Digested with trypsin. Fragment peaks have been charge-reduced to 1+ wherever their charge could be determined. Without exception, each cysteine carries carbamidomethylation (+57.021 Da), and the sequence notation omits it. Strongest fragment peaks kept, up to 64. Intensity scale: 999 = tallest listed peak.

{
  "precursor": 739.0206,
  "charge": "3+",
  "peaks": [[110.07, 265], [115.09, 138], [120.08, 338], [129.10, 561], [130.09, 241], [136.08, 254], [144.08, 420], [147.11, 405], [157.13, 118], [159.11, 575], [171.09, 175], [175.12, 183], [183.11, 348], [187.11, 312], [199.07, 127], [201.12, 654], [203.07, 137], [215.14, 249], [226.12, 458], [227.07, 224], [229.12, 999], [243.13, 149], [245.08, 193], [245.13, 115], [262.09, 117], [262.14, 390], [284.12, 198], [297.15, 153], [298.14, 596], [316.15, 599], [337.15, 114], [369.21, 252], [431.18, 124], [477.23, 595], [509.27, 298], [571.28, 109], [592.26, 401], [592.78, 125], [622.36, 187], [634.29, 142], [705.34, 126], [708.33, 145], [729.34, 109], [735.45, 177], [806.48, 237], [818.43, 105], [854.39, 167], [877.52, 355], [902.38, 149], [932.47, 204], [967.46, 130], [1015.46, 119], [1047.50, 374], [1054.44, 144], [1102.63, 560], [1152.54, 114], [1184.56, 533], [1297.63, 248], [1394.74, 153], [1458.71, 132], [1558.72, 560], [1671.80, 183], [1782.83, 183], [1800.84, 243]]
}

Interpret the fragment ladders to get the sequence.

The precursor, m/z 739.0206 with charge state 3+, has neutral mass 2214.040 Da.

y ladder from the C-terminus, baseline water + proton = 19.018:
y1 147.11: +128.09 = K
y2 262.14: +115.03 = D
y4 477.23: +215.09 = possibly N + T, or Q + S
y5 592.26: +115.03 = D
y6 705.34: +113.08 = L/I
y7 818.43: +113.09 = L/I
y8 932.47: +114.04 = N
y9 1047.50: +115.03 = D
y10 1184.56: +137.06 = H
y11 1297.63: +113.07 = L/I
y13 1558.72: +261.09 = possibly C(+57.02) + T, or M(+15.99) + N
y14 1671.80: +113.08 = L/I
y15 1800.84: +129.04 = E
What is left from the last y ion to MH+: 414.21 = residues not identified by this step

The b series is read from the N-terminus and starts from a proton (1.007):
b2 229.12: +228.11 = possibly D + L/I, or E + V, or M + P
b3 316.15: +87.03 = S

The complement of y 1800.84 lies 99.06 from b 316.15: V

Result: [228.11]SVEL[261.09]LHDNLLD[215.09]DK, incomplete where a mass is shown. L is written for L/I.

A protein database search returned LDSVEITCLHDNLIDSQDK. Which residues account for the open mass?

LD accounts for the 228.11 gap (calc. 228.111).
TC(cam) accounts for the 261.09 gap (calc. 261.078).
SQ accounts for the 215.09 gap (calc. 215.091).
The peptide's calculated mass is 2214.047 Da.

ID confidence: 0.99
Fragment ions: 110.07: H immonium, 129.10: y(1)-H2O, 130.09: y(1)-NH3, 147.11: y(1), 159.11: int(SV-CO), 187.11: int(SV), 201.12: a(2), 203.07: int(DS), 215.14: int(IT), 229.12: b(2), 243.13: int(EI), 262.09: int(TC), 262.14: y(2), 298.14: b(3)-H2O, 316.15: b(3), 431.18: int(DSVE), 477.23: y(4), 592.26: y(5), 592.78: y(10)++, 705.34: y(6), 729.34: y(12)++, 818.43: y(7), 932.47: y(8), 1047.50: y(9), 1184.56: y(10), 1297.63: y(11), 1558.72: y(13), 1671.80: y(14), 1782.83: y(15)-H2O, 1800.84: y(15)